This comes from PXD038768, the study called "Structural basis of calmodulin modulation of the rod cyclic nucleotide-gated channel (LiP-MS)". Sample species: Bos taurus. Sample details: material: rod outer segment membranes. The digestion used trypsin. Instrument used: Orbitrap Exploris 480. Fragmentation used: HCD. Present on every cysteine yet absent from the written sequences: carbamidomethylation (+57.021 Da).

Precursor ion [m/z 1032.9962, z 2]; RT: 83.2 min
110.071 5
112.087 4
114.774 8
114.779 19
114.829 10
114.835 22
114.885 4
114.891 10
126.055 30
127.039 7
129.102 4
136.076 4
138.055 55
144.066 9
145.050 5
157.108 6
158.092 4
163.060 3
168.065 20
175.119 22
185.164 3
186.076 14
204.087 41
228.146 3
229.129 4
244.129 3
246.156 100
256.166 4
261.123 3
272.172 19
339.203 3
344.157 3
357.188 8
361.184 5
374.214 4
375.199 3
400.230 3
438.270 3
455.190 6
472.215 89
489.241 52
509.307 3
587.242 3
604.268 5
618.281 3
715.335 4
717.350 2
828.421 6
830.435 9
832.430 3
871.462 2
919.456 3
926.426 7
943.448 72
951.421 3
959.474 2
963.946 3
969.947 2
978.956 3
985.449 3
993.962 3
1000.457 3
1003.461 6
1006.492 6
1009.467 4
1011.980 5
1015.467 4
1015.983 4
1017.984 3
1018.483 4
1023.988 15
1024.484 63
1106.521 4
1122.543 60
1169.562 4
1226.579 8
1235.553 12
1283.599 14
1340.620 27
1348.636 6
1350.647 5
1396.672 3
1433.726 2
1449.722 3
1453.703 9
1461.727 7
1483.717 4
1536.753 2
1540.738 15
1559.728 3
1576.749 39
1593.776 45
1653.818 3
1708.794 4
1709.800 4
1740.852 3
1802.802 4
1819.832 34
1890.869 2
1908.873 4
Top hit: RAEDGSVIDYELIDQDAR
Assignment confidence: 99%
Other possibilities: none found
Mods: none
Elemental formula: C86H137N25O34
Monoisotopic mass: 2063.9760 Da
Error: +0.9 ppm
Share of listed intensity explained: 61%
Backbone bonds with an ion: 17 of 17
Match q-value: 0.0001
From protein: Annexin A2 (ANXA2, P04272)
Residues: 179-196
Organism: Bos taurus
Observed mass: 2063.978 Da
What each peak is: 112.087 is Imm-R-NH3 | 136.076 is Imm-Y | 157.108 is y1-H2O | 158.092 is y1-NH3 | 175.119 is y1 | 228.146 is b2 | 229.129 is y2-NH3 | 244.129 is internal GSV | 246.156 is y2 | 344.157 is y3-NH3 | 357.188 is b3 | 361.184 is y3 | 455.190 is b4-NH3 | 472.215 is b4 | 489.241 is y4 | 587.242 is y5-NH3 | 604.268 is y5 | 618.281 is b11++ | 715.335 is b7 | 717.350 is y6 | 828.421 is b8 | 830.435 is y7 | 926.426 is b9-NH3 | 943.448 is b9 | 959.474 is y8 | 1023.988 is prec-H2O++ | 1024.484 is prec-NH3++ | 1106.521 is b10 | 1122.543 is y9 | 1235.553 is b11 | 1348.636 is b12 | 1350.647 is y11 | 1433.726 is a13 | 1449.722 is y12 | 1461.727 is b13 | 1536.753 is y13 | 1559.728 is b14-NH3 | 1576.749 is b14 | 1593.776 is y14 | 1708.794 is y15 | 1709.800 is y15 M+1 | 1802.802 is b16-NH3 | 1819.832 is b16 | 1890.869 is b17 | 1908.873 is y17